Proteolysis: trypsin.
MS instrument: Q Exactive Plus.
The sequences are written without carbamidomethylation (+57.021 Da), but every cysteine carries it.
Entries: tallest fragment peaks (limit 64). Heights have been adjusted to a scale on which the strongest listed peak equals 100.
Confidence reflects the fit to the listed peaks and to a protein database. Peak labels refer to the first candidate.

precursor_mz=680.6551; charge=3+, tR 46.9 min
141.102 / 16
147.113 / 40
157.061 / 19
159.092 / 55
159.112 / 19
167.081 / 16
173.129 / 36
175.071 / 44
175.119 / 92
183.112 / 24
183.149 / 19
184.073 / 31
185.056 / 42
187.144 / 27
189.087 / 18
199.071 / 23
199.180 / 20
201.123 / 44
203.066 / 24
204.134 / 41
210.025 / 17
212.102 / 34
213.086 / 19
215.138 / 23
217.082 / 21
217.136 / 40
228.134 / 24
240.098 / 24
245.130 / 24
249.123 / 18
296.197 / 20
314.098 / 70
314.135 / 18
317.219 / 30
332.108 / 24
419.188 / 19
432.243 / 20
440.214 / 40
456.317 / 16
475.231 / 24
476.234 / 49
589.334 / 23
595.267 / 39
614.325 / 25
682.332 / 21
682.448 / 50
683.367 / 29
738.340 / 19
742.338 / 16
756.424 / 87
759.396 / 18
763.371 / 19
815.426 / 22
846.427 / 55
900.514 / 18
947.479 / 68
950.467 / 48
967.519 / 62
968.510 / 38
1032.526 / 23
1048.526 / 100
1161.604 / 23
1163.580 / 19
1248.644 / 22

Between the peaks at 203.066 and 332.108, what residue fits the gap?
Taking the difference yields 129.042, in agreement with glutamate (E), residue mass 129.043.

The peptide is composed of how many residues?
18 amino acid residues.

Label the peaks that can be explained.
147.113,y1
159.112,y3^2+
175.071,a2
185.056,b2-H2O
203.066,b2
204.134,y2
314.098,b3-H2O
317.219,y3
332.108,b3
432.243,y4
440.214,internal-PNLD
595.267,internal-PTHMQ
756.424,y7
967.519,y9

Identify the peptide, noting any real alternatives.
DSEFPTHMQPNPNLDLGK
Estimated confidence: very high

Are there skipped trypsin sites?
None were missed.

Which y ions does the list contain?
y1, y2, y3, y4, y7 and y9.

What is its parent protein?
Sperm associated antigen 16 (SPAG16, A0AC11CMT0), residues 312 to 329.

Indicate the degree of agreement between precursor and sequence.
The theoretical value, m/z 680.6546, yields a relative error of +0.8 ppm.